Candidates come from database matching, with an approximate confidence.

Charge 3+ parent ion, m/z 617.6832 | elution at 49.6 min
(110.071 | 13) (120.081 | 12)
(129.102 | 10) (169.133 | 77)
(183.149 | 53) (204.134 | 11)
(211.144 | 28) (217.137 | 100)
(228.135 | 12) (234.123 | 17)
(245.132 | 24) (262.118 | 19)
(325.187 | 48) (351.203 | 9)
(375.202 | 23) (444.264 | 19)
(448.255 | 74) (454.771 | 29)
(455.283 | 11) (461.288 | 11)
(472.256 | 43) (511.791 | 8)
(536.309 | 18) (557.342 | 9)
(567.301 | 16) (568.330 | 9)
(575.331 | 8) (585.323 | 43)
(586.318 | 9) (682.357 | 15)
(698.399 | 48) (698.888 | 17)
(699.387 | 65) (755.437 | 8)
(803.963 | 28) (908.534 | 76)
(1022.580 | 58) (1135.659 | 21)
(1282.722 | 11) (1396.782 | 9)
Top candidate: IMPLNFINPILHPFGK (confidence 50%) or LMPLNFINPILHPFGK (confidence 50%)
Leucine and isoleucine cannot be told apart here.
Assigned peaks (first sequence): y2 204.134, y3 351.203, y4 448.255, y5 585.323, y6 698.399, y8 908.534, y8^2 454.771, y9 1022.580, y9^2 511.791, y10 1135.659, y10^2 568.330, y11 1282.722, y12 1396.782, y12^2 698.888, y13^2 755.437, y14^2 803.963, y14^3 536.309, b2 245.132, y1-H2O 129.102, a2 217.137, int(PL-CO) 183.149, int(PL) 211.144, int(LN) 228.135, int(NF-CO) 234.123, int(NF) 262.118, int(PLN) 325.187, int(LNF) 375.202, int(PILH) 461.288, int(PLNF) 472.256, int(PLNFIN) 699.387, immonium H 110.071, immonium F 120.081

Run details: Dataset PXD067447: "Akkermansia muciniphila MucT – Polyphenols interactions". Sample organism: Akkermansia muciniphila ATCC BAA-835. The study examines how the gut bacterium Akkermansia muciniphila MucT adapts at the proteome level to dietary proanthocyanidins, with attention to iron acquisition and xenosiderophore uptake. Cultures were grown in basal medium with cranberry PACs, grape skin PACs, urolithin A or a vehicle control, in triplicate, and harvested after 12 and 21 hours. Conditions of this sample: strain: MucT (ATCC BAA-835); material: cells; medium: basal medium; treatment: vehicle control; time: 12 h. The digestion used trypsin. Spectra from Orbitrap Exploris 480, fragmentation method HCD.